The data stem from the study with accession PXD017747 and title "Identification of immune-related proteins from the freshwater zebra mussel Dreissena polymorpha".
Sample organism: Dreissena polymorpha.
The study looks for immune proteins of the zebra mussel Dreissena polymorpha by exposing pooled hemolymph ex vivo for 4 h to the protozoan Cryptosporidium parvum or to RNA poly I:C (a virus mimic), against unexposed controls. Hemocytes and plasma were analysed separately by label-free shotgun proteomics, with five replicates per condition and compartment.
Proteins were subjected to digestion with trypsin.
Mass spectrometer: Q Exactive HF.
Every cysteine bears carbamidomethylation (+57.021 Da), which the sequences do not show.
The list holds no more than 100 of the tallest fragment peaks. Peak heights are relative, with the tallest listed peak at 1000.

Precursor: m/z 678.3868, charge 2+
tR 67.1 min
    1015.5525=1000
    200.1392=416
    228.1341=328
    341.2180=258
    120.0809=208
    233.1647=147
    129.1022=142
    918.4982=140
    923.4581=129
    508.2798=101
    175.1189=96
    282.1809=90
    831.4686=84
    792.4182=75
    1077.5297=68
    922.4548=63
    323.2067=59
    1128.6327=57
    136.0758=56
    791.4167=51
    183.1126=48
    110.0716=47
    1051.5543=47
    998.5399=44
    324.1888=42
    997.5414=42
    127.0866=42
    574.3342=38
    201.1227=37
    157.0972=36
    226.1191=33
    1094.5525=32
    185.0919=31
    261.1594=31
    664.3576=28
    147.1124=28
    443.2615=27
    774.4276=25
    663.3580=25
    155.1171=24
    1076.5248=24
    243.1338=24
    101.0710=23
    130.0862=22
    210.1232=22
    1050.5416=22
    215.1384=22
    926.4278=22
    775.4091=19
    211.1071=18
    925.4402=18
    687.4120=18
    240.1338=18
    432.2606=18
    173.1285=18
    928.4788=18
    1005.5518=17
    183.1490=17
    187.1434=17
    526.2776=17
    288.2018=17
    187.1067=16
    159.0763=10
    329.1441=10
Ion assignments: [(175.1189, "y1"), (574.3342, "y5"), (687.4120, "y6"), (831.4686, "y8"), (918.4982, "y9"), (1015.5525, "y10"), (508.2798, "y10++"), (1128.6327, "y11"), (228.1341, "b2"), (341.2180, "b3"), (443.2615, "y4-NH3"), (997.5414, "y10-H2O"), (210.1232, "b2-H2O"), (211.1071, "b2-NH3"), (323.2067, "b3-H2O"), (324.1888, "b3-NH3"), (200.1392, "a2"), (157.0972, "int PS-CO"), (173.1285, "int SI-CO"), (183.1126, "int SI-H2O"), (185.0919, "int PS"), (187.1434, "int LT-CO"), (201.1227, "int SI"), (215.1384, "int LT"), (329.1441, "int PSGS"), (998.5399, "y10-H2O isotope")]
Call: NLLPSGSINALTR (0.99)
Mods: none
Calculated monoisotopic mass: 1354.7569 Da
Precursor error: +1.6 ppm
Explained intensity: 64%
Backbone bonds with an ion: 7 of 12
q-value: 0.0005
Measured neutral mass: 1354.759 Da
Order not shown by the fragments: N1-L2, G6-S7, N9-T12